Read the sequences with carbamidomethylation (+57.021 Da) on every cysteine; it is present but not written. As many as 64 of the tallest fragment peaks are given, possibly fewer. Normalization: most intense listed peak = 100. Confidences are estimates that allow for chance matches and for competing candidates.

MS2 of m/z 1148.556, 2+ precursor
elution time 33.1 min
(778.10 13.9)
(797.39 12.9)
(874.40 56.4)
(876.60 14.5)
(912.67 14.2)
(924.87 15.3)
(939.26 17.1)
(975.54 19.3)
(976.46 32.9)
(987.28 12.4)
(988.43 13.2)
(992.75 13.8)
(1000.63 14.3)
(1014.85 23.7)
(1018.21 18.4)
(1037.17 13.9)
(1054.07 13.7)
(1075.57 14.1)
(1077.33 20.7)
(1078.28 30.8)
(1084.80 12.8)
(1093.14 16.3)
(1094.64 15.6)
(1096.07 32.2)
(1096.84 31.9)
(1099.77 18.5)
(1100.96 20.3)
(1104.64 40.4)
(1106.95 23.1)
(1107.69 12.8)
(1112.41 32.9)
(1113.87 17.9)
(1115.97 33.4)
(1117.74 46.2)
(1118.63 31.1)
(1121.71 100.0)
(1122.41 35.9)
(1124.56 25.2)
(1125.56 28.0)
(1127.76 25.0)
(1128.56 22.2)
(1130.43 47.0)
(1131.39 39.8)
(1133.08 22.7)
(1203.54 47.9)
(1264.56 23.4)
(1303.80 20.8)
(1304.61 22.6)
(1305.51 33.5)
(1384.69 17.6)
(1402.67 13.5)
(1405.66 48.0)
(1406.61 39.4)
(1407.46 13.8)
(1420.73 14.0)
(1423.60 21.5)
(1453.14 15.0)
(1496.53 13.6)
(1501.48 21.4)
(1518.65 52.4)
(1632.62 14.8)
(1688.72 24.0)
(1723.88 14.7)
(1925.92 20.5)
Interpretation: M(ox)ITDMGLLTTCGLSNVSNGAPK (prob. 75%) / MITDM(ox)GLLTTCGLSNVSNGAPK (prob. 15%)
Source protein: Carbon monoxide dehydrogenase (acsE, A0A0U3EME7); Protein positions: 186-207; Protein's organism: Eubacterium limosum; Neutral mass: 2295.097 Da
Ions assigned, assuming the first:
1518.65	y15
1405.66	y14
1203.54	y12
1406.61	y14 iso1
1688.72	y17
1304.61	y13
1423.60	b13
1723.88	b16
778.10	b7

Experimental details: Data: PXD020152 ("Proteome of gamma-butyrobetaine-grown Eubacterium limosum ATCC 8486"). The origin of the sample is Eubacterium limosum. Recorded for this sample: strain: ATCC 8486; genome: CP019962.1; material: cells; treatment: gamma-butyrobetaine as growth substrate; dose: 50 mM; medium: defined anaerobic low salt medium. enzyme=trypsin. The measurements were made on Orbitrap Fusion. Fragment m/z values are accurate only to about 0.5.